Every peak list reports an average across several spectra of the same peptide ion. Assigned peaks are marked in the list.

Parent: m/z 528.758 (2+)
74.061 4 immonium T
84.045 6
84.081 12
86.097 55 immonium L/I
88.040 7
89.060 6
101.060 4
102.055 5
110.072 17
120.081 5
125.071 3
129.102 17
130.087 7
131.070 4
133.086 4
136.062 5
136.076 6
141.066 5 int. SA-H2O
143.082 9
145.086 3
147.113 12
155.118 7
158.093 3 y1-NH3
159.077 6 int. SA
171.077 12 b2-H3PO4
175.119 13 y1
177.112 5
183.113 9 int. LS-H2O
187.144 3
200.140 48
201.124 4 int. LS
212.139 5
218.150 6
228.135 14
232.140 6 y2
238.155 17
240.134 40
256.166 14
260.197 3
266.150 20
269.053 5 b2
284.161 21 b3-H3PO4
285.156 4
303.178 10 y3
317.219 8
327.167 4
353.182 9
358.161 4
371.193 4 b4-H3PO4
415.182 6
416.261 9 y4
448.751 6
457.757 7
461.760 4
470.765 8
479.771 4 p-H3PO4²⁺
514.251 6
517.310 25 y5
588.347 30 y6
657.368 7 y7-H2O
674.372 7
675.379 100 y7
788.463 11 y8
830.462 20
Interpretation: ST(+79.97)LSATLAGR
Reliability: tentative, 55%
Also possible: S(+79.97)TLSATLAGR - tentative, 40%
Positional isomers that this scan does not fully resolve.
Source protein: Probable ATP-dependent transporter SufC (sufC, P77499)

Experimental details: The sample is from Escherichia coli. Fragmentation technique: HCD.